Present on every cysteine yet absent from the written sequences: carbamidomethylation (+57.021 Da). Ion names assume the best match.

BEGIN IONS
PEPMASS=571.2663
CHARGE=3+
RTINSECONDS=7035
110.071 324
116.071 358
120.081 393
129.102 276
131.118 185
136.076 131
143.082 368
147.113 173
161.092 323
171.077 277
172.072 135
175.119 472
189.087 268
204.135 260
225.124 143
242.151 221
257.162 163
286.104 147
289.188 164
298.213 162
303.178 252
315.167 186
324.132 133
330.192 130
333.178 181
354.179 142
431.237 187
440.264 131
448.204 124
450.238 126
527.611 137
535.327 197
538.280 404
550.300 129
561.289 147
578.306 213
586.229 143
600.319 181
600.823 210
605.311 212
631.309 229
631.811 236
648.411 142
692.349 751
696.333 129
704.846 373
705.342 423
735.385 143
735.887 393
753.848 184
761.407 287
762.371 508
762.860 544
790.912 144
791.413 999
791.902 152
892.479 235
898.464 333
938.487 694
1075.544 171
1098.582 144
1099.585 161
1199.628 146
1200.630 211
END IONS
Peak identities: 175.119 [y1], 303.178 [y3], 431.237 [y4], 578.306 [y5], 692.349 [y6], 791.413 [y7], 938.487 [y8], 1075.544 [y9], 538.280 [y9^2+], 631.309 [y11^2+], 704.846 [y12^2+], 189.087 [b2], 696.333 [y12-17^2+], 753.848 [y13-17^2+], 171.077 [b2-18], 286.104 [b3-18], 161.092 [a2], 324.132 [internal GEH], 110.071 [imm. H], 120.081 [imm. F], 631.811 [y11^2+ isotope], 705.342 [y12^2+ isotope]
Hits:
1. STDFGEHFVNFQGAR | almost certain, 99%
Elemental formula: C76H106N22O24; Precursor mass error: +1.2 ppm; Bond coverage: 11 of 14; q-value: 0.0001; From protein: Putative S-adenosyl-L-methionine-dependent methyltransferase Rv0281 (Rv0281, P9WFI9); Position in protein: 67-81; Protein's organism: Mycobacterium tuberculosis; Measured neutral mass: 1710.777 Da; Order not fixed by the main ion series: S1-T2, G5-E6, G13-A14
Probable co-eluting peptide: RLTSM(+15.99)SEDELFVAAK [z=3] - 147.113 [y1], 289.188 [y3], 535.327 [y5], 605.311 [b5], 648.411 [y6], 892.479 [y8]

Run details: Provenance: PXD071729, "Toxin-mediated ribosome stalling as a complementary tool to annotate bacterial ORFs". Species sampled: Mycobacterium tuberculosis H37Rv. Enzymatic digestion was performed using trypsin. The instrument in this experiment was Orbitrap Eclipse.